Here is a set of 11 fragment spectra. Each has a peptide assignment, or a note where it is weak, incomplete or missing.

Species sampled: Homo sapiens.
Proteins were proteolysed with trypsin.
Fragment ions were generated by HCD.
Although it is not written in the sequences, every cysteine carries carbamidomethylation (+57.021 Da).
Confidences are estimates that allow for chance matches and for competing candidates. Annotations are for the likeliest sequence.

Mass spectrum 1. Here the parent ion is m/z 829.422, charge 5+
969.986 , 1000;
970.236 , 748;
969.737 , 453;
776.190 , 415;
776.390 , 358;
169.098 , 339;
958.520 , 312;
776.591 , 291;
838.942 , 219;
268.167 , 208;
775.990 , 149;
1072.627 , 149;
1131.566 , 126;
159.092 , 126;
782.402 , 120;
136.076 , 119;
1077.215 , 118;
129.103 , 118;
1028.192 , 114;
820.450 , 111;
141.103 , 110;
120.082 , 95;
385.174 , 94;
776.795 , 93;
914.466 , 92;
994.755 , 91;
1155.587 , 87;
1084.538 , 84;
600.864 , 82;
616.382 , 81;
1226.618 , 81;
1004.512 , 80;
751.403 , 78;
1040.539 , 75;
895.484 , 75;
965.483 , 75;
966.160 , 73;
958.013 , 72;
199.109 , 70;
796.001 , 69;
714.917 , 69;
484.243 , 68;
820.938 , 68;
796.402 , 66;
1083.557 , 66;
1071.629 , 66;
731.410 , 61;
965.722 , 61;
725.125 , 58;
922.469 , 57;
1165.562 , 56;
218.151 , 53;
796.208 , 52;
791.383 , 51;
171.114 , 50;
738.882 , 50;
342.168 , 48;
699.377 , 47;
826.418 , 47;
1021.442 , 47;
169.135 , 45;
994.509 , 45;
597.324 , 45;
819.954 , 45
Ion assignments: 218.151 is y2 +AK, 791.383 is y7, 1021.442 is y9 +DD, 738.882 is y13 2+, 782.402 is y14 2+ +S, 838.942 is y15 2+ +L, 895.484 is y16 2+ +I, 597.324 is y16 3+, 966.160 is y26 3+, 1004.512 is y27 3+ +D, 1028.192 is y28 3+ +A, 1077.215 is y29 3+ +F, 1131.566 is y30 3+ +Y, 1226.618 is y33 3+ +GEV, 775.990 is y35 5+ +PT, 169.098 is b2 +AP, 268.167 is b3 +V, 751.403 is b8, 914.466 is b9 +Y, 129.103 is y1-H2O, 141.103 is a2, 385.174 is internal PTGE, 484.243 is internal PTGEV, 120.082 is imm F, 136.076 is imm Y, 159.092 is imm W, 776.190 is y35 5+ 13C, 776.390 is y35 5+ 13C2, 776.591 is y35 5+ 13C3
Suggested sequence: APVPTGEVYFADSFDRGTLSGWILSKAKKDDTDDEIAK
Estimated confidence: strong

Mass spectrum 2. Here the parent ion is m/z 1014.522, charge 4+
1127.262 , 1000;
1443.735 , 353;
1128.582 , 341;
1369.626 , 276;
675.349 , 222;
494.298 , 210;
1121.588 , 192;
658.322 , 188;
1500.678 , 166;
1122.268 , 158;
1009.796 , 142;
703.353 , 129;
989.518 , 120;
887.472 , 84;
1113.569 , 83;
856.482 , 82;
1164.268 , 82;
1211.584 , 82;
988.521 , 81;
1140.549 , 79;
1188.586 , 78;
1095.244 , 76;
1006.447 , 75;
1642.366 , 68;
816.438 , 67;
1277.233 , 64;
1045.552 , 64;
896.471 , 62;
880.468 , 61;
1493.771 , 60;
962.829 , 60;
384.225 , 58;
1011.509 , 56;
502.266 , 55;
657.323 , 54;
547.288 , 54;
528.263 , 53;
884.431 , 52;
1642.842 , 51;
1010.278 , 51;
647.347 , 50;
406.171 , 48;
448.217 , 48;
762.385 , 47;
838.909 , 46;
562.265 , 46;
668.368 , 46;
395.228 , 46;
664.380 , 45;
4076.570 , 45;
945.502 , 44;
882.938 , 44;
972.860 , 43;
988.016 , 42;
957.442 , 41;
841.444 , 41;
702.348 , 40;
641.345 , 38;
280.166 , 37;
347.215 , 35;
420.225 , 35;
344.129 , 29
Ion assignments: 703.353 is y6, 816.438 is y7 +I, 887.472 is y8 +A, 988.521 is y9 +T, 1011.509 is y18 2+, 1493.771 is y28 2+, 1642.366 is y31 2+ +PTV, 1095.244 is y31 3+, 384.225 is b4, 547.288 is b5 +Y, 675.349 is b6 +Q, 989.518 is b28 3+, 658.322 is b6-NH3, 1010.278 is p-NH3 4+, 395.228 is internal PPTV, 406.171 is internal NYQ, 448.217 is internal GINY, 494.298 is internal PPTVV
Suggested sequence: VGINYQPPTVVPGGDLAKVQRAVCMLSN[Deamidated]TTAIAEAWAR
Estimated confidence: moderate
Next best: VGINYQPPTVVPGGDLAKVQ[Deamidated]RAVCMLSNTTAIAEAWAR - very weak; VGINYQPPTVVPGGDLAKVQRAVCMLSNTTAIAEAWAR via the M+1 peak - very weak

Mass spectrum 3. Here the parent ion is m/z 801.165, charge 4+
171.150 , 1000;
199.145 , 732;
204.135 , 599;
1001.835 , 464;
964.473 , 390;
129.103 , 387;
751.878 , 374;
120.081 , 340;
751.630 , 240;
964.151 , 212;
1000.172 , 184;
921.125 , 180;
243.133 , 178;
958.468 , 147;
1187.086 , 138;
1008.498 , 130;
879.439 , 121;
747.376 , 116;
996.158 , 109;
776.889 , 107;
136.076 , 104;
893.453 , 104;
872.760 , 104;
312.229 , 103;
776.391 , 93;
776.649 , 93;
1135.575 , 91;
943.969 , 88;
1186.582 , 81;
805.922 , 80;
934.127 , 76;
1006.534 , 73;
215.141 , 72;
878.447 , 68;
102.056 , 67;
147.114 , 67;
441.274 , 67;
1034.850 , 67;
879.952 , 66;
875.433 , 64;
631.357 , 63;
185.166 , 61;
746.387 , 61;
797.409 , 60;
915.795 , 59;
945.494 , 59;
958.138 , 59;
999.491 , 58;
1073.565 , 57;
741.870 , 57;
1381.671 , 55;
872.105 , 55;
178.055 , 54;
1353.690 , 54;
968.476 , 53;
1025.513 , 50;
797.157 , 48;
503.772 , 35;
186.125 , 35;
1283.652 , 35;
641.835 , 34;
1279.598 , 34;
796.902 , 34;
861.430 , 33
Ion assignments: 147.114 is y1 +K, 204.135 is y2 +G, 631.357 is y6, 746.387 is y7 +D, 893.453 is y8 +F, 1006.534 is y9 +L, 503.772 is y9 2+, 1135.575 is y10 +E, 641.835 is y11 2+ +F, 1353.690 is y12 +A, 741.870 is y13 2+ +E, 805.922 is y14 2+ +K, 879.439 is y15 2+ +F, 943.969 is y16 2+ +E, 1008.498 is y17 2+ +E, 1186.582 is y20 2+ +DQL, 872.105 is y22 3+ +NK, 921.125 is y23 3+ +F, 964.151 is y24 3+ +E, 1001.835 is y25 3+ +I, 751.630 is y25 4+, 1034.850 is y26 3+ +V, 776.391 is y26 4+, 199.145 is b2 +VV, 312.229 is b3 +I, 441.274 is b4 +E, 945.494 is b8, 1073.565 is b9 +Q, 1000.172 is b25 3+, 129.103 is y1-H2O, 186.125 is y2-H2O, 875.433 is y8-H2O, 797.409 is y14-NH3 2+, 999.491 is y17-H2O 2+, 1025.513 is b17-NH3 2+, 171.150 is a2, 796.902 is p-NH3 4+, 215.141 is internal IE-CO, 243.133 is internal IE, 102.056 is imm E, 120.081 is imm F, 751.878 is y25 4+ 13C, 776.649 is y26 4+ 13C, 797.157 is p-NH3 4+ 13C, 1187.086 is y20 2+ 13C
Suggested sequence: VVIEFNKDQLEEFKEAFELFDRVGDGK
Estimated confidence: very strong

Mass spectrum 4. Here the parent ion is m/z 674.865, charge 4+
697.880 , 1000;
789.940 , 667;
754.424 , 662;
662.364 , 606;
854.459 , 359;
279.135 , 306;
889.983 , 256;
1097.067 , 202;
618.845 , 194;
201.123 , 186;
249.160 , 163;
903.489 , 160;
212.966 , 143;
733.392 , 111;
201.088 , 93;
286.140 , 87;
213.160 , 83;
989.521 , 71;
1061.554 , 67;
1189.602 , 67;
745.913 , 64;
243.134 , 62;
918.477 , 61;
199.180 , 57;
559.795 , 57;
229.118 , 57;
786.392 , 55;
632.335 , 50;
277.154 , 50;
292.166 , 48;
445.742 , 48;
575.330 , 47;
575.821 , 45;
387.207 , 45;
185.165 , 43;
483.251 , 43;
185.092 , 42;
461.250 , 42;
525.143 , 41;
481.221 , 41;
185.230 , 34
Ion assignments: 575.330 is y9 2+, 618.845 is y10 2+ +S, 662.364 is y11 2+ +S, 697.880 is y12 2+ +A, 754.424 is y13 2+ +L, 789.940 is y14 2+ +A, 854.459 is y15 2+ +E, 889.983 is y16 2+ +A, 1097.067 is y20 2+, 277.154 is b2 +IY, 918.477 is b8, 989.521 is b9 +A, 559.795 is b10 2+ +E, 1189.602 is b11 +A, 745.913 is y13-NH3 2+, 249.160 is a2, 185.092 is internal PS, 201.088 is internal EA, 201.123 is internal SL, 286.140 is internal PST, 292.166 is internal YK
Suggested sequence: IYKVPSTEAEALASSLMGLFEKRR
Estimated confidence: strong

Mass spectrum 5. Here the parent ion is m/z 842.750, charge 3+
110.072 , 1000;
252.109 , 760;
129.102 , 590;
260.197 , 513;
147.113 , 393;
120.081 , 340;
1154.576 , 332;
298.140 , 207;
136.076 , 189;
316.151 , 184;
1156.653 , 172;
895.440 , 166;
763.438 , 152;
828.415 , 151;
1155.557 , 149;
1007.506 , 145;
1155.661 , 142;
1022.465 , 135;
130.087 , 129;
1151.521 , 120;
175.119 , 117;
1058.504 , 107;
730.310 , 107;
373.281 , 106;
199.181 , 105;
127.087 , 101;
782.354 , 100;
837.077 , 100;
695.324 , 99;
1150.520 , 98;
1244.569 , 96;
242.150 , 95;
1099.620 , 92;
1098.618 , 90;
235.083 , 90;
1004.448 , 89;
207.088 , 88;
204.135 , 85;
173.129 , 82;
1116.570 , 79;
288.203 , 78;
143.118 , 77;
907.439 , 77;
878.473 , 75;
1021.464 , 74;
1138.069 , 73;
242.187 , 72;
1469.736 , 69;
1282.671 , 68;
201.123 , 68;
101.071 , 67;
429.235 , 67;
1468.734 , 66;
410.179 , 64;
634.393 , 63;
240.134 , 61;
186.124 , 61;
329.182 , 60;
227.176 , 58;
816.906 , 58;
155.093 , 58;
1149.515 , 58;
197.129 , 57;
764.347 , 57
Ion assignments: 147.113 is y1 +K, 260.197 is y2 +L, 373.281 is y3 +I, 634.393 is y5 +NF, 763.438 is y6 +E, 1007.506 is y8 +ED, 1154.576 is y9 +F, 1282.671 is y10 +K, 1468.734 is y12 +GE, 1138.069 is y20 2+, 252.109 is b2 +HN, 410.179 is b4 +GT, 695.324 is b7 +GGK[Carbamyl], 782.354 is b8 +S, 895.440 is b9 +I, 1058.504 is b10 +Y, 1244.569 is b12 +GE, 129.102 is y1-H2O, 130.087 is y1-NH3, 242.187 is y2-H2O, 235.083 is b2-NH3, 764.347 is b8-H2O, 837.077 is p-NH3 3+, 173.129 is internal SI-CO, 199.181 is internal IL-CO, 201.123 is internal SI, 227.176 is internal IL, 110.072 is imm H, 120.081 is imm F, 136.076 is imm Y, 1469.736 is y12 13C
Suggested sequence: HNGTGGK[Carbamyl]SIYGEKFEDENFILK
Estimated confidence: strong
Next best: [Carbamyl]-HNGTGGKSIYGEKFEDENFILK - very weak
The peaks do not settle the modification site.

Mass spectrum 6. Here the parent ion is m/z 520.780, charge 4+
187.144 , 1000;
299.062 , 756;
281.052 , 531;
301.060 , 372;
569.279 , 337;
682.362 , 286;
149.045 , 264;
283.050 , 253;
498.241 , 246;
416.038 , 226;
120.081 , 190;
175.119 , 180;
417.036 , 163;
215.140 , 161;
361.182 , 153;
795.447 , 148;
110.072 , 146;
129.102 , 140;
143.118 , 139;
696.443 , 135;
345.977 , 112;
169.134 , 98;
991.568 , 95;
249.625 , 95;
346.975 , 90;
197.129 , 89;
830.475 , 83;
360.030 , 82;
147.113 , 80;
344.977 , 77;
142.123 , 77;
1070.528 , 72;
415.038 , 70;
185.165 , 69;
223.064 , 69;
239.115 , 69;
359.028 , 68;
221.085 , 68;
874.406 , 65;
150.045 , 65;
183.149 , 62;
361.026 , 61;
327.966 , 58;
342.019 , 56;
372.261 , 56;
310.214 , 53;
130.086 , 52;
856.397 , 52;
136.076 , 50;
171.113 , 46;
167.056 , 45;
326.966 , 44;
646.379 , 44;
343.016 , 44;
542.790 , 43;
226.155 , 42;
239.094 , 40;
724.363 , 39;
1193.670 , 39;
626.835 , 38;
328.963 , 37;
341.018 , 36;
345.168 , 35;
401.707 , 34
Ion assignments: 175.119 is y1 +R, 361.182 is y3 +GE, 498.241 is y4 +H, 249.625 is y4 2+, 569.279 is y5 +A, 682.362 is y6 +L, 795.447 is y7 +L, 991.568 is y9 +PV, 1193.670 is y11 +TT, 215.140 is b2 +TI, 197.129 is b2-H2O, 1070.528 is b10-H2O, 187.144 is a2, 310.214 is internal PVL, 110.072 is imm H, 120.081 is imm F
Suggested sequence: TITGFQTHTTPVLLAHGER via the M+1 peak
Estimated confidence: strong

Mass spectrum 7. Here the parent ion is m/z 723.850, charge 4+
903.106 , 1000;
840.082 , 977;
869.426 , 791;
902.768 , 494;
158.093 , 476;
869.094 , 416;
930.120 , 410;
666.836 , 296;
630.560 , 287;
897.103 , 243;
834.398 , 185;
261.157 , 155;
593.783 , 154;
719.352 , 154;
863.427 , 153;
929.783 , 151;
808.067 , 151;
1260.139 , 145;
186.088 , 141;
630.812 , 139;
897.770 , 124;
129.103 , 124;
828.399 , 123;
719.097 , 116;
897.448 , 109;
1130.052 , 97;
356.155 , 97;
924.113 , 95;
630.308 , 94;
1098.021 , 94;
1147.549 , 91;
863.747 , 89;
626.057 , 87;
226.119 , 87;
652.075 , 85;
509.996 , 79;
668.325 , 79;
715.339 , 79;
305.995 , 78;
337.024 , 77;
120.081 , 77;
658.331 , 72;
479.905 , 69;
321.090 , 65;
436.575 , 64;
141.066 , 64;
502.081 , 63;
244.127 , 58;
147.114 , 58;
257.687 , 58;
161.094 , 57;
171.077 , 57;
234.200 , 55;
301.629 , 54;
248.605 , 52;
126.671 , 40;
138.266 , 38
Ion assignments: 147.114 is y1 +K, 261.157 is y2 +N, 666.836 is y10 2+, 1098.021 is y17 2+, 1147.549 is y18 2+ +V, 808.067 is y19 3+ +Q, 869.426 is y21 3+ +SP, 903.106 is y22 3+ +T, 186.088 is b2 +NA, 129.103 is y1-H2O, 244.127 is y2-NH3, 658.331 is y10-NH3 2+, 715.339 is y11-H2O 2+, 356.155 is b4-H2O, 158.093 is a2, 719.352 is p-H2O 4+, 120.081 is imm F
Suggested sequence: NATSPQVQ[Deamidated]RPSFMDYFDKQDFKNK
Estimated confidence: moderate
Next best: NATSPQVQRPSFMDYFDKQDFKNK via the M+1 peak - very weak
The 1 Da shift has two readings: isotope or deamidation.

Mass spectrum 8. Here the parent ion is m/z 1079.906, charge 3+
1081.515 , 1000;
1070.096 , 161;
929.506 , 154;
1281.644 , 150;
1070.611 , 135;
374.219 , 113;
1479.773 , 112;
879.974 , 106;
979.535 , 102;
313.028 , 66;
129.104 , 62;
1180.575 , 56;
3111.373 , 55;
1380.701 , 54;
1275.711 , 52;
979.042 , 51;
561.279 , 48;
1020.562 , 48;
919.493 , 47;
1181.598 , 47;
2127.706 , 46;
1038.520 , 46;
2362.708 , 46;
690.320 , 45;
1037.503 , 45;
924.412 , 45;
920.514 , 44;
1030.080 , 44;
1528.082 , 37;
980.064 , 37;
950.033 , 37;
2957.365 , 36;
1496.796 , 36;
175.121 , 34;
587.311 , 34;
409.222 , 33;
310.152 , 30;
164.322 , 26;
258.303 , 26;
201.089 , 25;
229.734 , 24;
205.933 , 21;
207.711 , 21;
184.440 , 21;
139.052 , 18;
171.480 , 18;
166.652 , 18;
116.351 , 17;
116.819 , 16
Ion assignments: 175.121 is y1 +R, 374.219 is y3 +AQ, 1081.515 is y9, 1180.575 is y10 +V, 1281.644 is y11 +T, 1380.701 is y12 +V, 1479.773 is y13 +V, 561.279 is b5, 690.320 is b6 +E, 924.412 is b8 +AY, 1037.503 is b9 +L, 879.974 is b16 2+, 929.506 is b17 2+ +V, 979.042 is b18 2+ +V, 1020.562 is b19-H2O 2+, 1070.096 is b20-H2O 2+, 201.089 is internal AE, 310.152 is internal THA, 409.222 is internal VTHA, 979.535 is b18 2+ 13C
Suggested sequence: MKETAEAYLGKKVTHAVVTVPAYFNDAQR
Estimated confidence: strong

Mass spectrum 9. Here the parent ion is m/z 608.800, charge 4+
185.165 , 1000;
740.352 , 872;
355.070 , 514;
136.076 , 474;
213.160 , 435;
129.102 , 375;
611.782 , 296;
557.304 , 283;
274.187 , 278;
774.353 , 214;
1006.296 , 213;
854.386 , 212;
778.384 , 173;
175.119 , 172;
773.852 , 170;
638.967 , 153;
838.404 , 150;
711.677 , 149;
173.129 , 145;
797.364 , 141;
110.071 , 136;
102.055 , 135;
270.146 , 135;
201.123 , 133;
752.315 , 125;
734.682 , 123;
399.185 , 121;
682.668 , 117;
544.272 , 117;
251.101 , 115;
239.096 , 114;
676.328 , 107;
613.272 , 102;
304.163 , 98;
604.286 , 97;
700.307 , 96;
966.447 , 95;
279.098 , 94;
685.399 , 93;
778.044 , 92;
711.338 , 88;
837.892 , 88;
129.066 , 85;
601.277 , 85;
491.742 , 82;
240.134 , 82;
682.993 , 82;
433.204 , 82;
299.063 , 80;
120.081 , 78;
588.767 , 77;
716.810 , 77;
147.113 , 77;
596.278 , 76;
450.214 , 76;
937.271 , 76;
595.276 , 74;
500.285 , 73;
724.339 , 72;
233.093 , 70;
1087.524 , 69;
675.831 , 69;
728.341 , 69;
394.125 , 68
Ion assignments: 175.119 is y1 +R, 274.187 is y2 +V, 500.285 is y4 +PE, 557.304 is y5 +G, 685.399 is y6 +K, 1087.524 is y10, 544.272 is y10 2+, 773.852 is y14 2+, 837.892 is y15 2+ +K, 711.338 is y19 3+, 740.352 is y20 3+ +S, 778.044 is y21 3+ +L, 213.160 is b2 +VL, 185.165 is a2, 102.055 is imm E, 711.677 is y19 3+ 13C, 774.353 is y14 2+ 13C, 778.384 is y21 3+ 13C
Suggested sequence: VLSSIEQKSNEEGSEEKGPEVR via the M+1 peak
Estimated confidence: very weak
Next best: VLSSIEQ[Deamidated]KSNEEGSEEKGPEVR - very weak; VLSSIEQKSN[Deamidated]EEGSEEKGPEVR - very weak

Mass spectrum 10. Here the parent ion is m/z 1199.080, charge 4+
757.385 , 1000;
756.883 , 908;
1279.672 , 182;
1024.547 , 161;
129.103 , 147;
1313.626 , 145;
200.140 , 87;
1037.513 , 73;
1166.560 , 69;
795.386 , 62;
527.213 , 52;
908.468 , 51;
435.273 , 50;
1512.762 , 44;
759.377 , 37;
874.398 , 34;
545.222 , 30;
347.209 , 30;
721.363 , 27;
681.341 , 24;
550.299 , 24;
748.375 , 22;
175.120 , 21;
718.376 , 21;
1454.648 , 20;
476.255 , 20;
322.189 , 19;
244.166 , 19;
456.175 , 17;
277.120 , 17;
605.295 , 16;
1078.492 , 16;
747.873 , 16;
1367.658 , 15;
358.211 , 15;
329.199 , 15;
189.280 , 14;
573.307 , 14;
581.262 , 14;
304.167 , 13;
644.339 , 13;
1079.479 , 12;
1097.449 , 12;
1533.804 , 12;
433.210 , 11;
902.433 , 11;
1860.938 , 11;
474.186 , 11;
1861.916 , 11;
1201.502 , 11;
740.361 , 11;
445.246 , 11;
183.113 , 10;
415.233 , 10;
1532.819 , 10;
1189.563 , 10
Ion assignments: 175.120 is y1 +R, 322.189 is y2 +F, 435.273 is y3 +L, 550.299 is y4 +D, 681.341 is y5 +M, 795.386 is y6 +N, 1037.513 is y8 +EL, 1166.560 is y9 +E, 1313.626 is y10 +F, 721.363 is y11 2+ +K, 1512.762 is y12 +A, 756.883 is y12 2+, 908.468 is b8, 747.873 is y12-H2O 2+, 748.375 is y12-NH3 2+, 200.140 is internal AK, 277.120 is internal FE, 347.209 is internal AKF, 476.255 is internal AKFE, 527.213 is internal ESFY, 757.385 is y12 2+ 13C
Suggested sequence: RALSSQHQARIEIESFYEGEDFSETLTRAKFEELNMDLFR
Estimated confidence: strong

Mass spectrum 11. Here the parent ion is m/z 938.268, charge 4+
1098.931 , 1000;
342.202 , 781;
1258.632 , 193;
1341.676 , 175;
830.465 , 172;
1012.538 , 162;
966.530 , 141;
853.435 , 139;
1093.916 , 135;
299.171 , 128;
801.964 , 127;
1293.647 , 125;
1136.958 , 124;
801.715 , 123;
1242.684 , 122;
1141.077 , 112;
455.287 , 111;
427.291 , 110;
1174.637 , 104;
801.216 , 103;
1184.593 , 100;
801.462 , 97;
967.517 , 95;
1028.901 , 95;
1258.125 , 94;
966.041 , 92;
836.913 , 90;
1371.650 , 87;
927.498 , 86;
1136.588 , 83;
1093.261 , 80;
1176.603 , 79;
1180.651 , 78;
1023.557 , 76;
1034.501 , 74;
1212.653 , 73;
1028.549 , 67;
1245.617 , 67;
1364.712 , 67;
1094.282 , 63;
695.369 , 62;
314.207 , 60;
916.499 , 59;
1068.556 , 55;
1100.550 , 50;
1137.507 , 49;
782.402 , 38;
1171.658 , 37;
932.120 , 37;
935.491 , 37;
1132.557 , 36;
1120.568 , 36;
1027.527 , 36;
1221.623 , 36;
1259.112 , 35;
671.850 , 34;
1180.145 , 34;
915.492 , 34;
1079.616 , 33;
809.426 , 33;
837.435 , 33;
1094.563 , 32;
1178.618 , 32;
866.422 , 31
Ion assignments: 830.465 is y8, 1171.658 is y11 +DLI, 1242.684 is y12 +A, 966.041 is y19 2+, 1023.557 is y20 2+ +D, 1180.145 is y23 2+ +TLV, 1028.549 is y29 3+, 1098.931 is y31 3+ +PN, 1212.653 is y34 3+ +DII, 342.202 is b3 +IDI, 455.287 is b4 +I, 314.207 is a3, 427.291 is a4, 1180.651 is y23 2+ 13C
Suggested sequence: IDIIPNPQERTLTLVDTGIGMTKADLINNLGTIAK via the M+1 peak
Estimated confidence: strong